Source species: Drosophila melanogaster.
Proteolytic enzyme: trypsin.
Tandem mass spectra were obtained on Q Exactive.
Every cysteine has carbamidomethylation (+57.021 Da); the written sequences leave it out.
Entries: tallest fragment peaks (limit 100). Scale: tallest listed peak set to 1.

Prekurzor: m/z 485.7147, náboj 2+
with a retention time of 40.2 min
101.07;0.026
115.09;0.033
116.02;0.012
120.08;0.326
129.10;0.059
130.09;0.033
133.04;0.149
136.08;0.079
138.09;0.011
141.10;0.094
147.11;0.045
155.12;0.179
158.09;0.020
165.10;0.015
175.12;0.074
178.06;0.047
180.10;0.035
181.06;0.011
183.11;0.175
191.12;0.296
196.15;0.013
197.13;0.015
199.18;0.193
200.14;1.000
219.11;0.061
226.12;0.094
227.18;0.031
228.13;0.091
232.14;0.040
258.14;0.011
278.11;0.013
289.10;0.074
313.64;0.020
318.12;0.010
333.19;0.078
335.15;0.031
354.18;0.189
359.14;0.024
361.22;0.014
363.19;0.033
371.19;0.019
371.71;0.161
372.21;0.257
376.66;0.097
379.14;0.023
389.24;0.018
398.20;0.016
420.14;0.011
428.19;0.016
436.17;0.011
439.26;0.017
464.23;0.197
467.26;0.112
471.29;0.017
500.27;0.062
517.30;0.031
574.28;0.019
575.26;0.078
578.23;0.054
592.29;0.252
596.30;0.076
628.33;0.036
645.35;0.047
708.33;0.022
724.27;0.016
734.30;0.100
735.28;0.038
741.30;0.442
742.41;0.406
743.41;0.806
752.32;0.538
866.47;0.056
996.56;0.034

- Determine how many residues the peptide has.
  The peptide is 8 residues long.

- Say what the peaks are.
  - 175.12: y(1)+
- 232.14: y(2)+
- 333.19: y(3)+
- 464.23: y(4)+
- 592.29: y(5)+
- 752.32: y(6)+
- 376.66: y(6)++
- 219.11: b(2)+
- 379.14: b(3)+
- 158.09: y(1)-NH3+
- 574.28: y(5)-H2O+
- 575.26: y(5)-NH3+
- 734.30: y(6)-H2O+
- 191.12: a(2)+
- 420.14: int. CQM
- 436.17: int. FCQ
- 101.07: immonium Q
- 120.08: immonium F
- 133.04: immonium C(cam)

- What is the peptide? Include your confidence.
  AFCQMTGR
Certainty: almost certain, 99%
Other possibilities: none

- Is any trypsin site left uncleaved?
  No missed cleavages.